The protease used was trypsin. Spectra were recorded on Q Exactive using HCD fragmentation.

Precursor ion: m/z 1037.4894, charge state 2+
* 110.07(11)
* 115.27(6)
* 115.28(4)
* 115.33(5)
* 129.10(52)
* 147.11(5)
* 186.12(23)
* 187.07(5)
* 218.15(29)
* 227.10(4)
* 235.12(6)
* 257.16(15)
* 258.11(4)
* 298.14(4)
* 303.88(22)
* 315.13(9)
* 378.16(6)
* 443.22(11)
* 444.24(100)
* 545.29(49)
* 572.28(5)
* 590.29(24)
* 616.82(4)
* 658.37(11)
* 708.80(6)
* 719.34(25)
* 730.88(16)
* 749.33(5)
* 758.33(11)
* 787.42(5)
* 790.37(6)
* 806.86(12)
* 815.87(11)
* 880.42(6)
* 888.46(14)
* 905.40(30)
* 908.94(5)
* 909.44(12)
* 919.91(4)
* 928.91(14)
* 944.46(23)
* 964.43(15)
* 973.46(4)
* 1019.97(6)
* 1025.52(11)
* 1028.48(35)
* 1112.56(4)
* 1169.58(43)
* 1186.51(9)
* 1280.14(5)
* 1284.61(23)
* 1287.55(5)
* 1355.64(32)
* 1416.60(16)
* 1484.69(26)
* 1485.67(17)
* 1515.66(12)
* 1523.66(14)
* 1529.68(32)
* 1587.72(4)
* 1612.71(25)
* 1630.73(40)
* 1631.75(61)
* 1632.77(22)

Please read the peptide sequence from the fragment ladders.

Since the precursor at m/z 1037.4894 has charge 2+, its neutral mass is 2072.964 Da.

From a start of water plus a proton (19.018), the y ions read from the C-terminal end:
y1 147.11: +128.09 = K
y2 218.15: +71.04 = A
y4 444.24: +226.09 = a gap, perhaps E + P
y5 545.29: +101.05 = T
y6 658.37: +113.08 = L/I
y7 787.42: +129.05 = E
y8 888.46: +101.04 = T
y9 1025.52: +137.06 = H
y10 1112.56: +87.04 = S
y11 1169.58: +57.02 = G
y12 1284.61: +115.03 = tentatively D
y13 1355.64: +71.03 = A
y14 1484.69: +129.05 = E
y15 1631.75: +147.06 = F
From: last y ion; to: whole peptide (MH+); difference: 442.22 = an unresolved gap

b series, N-terminal residue first, counted from a proton (1.007):
b ion 187.07: +186.06 = a gap, perhaps W, or A + D, or E + G
b ion 258.11: +71.04 = A
b ion 315.13: +57.02 = G
b ion 443.22: +128.09 = K
b ion 590.29: +147.07 = F
b ion 719.34: +129.05 = E
b ion 790.37: +71.03 = A
b ion 905.40: +115.03 = tentatively D
b ion 1186.51: +281.11 = an unresolved gap
b ion 1287.55: +101.04 = T
b ion 1416.60: +129.05 = E
b ion 1529.68: +113.08 = L/I
b ion 1630.73: +101.05 = T

Putting the steps together: [186.06 Da]AGKFEA[115.03 Da]GSHTELT[226.09 Da]AK. This is not a full sequence. Any L could be I.

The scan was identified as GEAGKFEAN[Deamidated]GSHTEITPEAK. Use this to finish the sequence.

186.06: GE, 186.064 by calculation
115.03: N[Deamidated], 115.027 by calculation
226.09: PE, 226.095 by calculation
The whole peptide comes to 2072.965 Da, against 2072.964 measured.

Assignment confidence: near certain
Fragment matches: 110.07 -> imm. H | 129.10 -> y_1-H2O | 147.11 -> y_1 | 186.12 -> internal GK | 187.07 -> b_2 | 218.15 -> y_2 | 227.10 -> internal PE | 257.16 -> internal AGK | 258.11 -> b_3 | 298.14 -> internal PEA | 315.13 -> b_4 | 443.22 -> b_5 | 444.24 -> y_4 | 545.29 -> y_5 | 572.28 -> b_6-H2O | 590.29 -> b_6 | 658.37 -> y_6 | 708.80 -> b_14++ | 719.34 -> b_7 | 787.42 -> y_7 | 790.37 -> b_8 | 806.86 -> b_16-H2O++ | 815.87 -> b_16++ | 880.42 -> y_16++ | 888.46 -> y_8 | 905.40 -> b_9 | 908.94 -> y_17++ | 919.91 -> b_18-H2O++ | 928.91 -> b_18++ | 944.46 -> y_18++ | 964.43 -> b_19++ | 1025.52 -> y_9 | 1028.48 -> precursor-H2O++ | 1112.56 -> y_10 | 1169.58 -> y_11 | 1186.51 -> b_12 | 1284.61 -> y_12 | 1287.55 -> b_13 | 1355.64 -> y_13 | 1416.60 -> b_14 | 1484.69 -> y_14 | 1529.68 -> b_15 | 1612.71 -> b_16-H2O | 1630.73 -> b_16 | 1631.75 -> y_15